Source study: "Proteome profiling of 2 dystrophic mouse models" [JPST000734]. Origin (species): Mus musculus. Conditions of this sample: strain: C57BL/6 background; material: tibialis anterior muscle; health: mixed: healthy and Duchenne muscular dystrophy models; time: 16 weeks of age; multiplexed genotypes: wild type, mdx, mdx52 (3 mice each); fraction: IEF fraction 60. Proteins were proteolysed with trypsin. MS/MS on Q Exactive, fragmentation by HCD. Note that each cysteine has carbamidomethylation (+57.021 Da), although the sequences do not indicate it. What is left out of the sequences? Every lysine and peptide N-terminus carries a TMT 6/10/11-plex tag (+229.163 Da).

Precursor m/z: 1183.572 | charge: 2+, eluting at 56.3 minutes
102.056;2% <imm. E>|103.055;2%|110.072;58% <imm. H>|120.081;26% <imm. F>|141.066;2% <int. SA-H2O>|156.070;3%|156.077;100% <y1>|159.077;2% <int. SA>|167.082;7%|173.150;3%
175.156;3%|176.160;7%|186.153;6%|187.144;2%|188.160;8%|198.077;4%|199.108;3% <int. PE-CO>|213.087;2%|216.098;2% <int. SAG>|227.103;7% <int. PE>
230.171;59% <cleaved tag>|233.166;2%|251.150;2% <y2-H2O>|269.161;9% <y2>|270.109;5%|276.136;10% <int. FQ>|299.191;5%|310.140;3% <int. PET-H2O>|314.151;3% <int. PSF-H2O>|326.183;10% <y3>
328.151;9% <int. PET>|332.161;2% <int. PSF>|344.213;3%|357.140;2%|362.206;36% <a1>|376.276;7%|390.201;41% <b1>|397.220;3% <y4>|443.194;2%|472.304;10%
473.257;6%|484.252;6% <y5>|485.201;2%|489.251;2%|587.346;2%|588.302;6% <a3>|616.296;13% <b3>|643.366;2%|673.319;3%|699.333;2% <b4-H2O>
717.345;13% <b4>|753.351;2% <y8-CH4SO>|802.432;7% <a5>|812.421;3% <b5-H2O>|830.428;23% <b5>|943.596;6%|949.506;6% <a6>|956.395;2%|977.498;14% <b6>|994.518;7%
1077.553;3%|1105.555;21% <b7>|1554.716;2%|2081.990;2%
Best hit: CPETLFQPSFIGM[Oxidation]ESAGIH
Confidence in the match: strong, 95%
Runners-up: CPETLFQP[Oxidation]SFIGMESAGIH (very weak, 5%)
These differ only in where the modification sits.
Molecular formula: C102[13C]4H161N24[15N]O32S2
Backbone bonds with an ion: 11 of 18
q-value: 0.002
Precursor neutral mass: 2365.129 Da
Stretches of unproven order: P2-E3, P8-E14